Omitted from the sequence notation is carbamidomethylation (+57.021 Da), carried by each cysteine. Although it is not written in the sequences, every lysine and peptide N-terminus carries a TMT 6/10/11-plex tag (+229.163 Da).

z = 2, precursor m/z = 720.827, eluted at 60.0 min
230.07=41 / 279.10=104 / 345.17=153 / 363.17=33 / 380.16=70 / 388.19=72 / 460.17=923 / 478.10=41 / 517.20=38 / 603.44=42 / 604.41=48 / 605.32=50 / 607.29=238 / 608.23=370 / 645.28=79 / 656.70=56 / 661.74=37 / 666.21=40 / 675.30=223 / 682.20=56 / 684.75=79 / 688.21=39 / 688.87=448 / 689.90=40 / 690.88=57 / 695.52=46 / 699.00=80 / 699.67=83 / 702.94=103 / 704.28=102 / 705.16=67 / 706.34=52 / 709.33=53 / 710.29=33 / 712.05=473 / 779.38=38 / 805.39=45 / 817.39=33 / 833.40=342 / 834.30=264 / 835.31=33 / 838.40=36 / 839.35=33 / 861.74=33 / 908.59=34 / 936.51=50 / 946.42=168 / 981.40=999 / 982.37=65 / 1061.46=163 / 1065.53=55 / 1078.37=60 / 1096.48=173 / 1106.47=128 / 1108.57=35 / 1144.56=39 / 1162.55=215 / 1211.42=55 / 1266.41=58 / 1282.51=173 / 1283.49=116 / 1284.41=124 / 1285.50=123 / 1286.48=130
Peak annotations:
- y7, 981.40
- b2, 460.17
- parent-H2O++, 712.05
- y4, 608.23
- b5, 833.40
- y6, 834.30
- b3, 607.29
- y8, 1096.48
- b6, 946.42
- b1, 345.17
- b7, 1106.47
- b4, 704.28
- y7 M+1, 982.37
- y8-H2O, 1078.37
- b8, 1266.41
- a5, 805.39
- y3-NH3, 478.10
- y6-NH3, 817.39
- y6 M+1, 835.31
Rank 1: DDFPELCCR
Conf.: 0.99
Elemental formula: C57[13C]4H94N15[15N]O20S2
Monoisotopic mass: 1439.6376 Da
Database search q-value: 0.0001
Species: Homo sapiens
Observed mass: 1439.639 Da

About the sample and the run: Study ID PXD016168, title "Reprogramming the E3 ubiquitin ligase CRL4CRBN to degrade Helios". The sample originates from Homo sapiens. Experimental condition: run type: fraction series; strain: Jurkat; material: cells; health: T-cell acute lymphoblastic leukemia cell line; time: 4 hours; tmt channels: vehicle (DMSO) x3, ALV1 1 µM, ALV2 1 µM; fraction: 6. The digest was prepared with trypsin. How were the spectra acquired? On Orbitrap Fusion Lumos, using CID. MS2 resolution: low (0.5 m/z tolerance).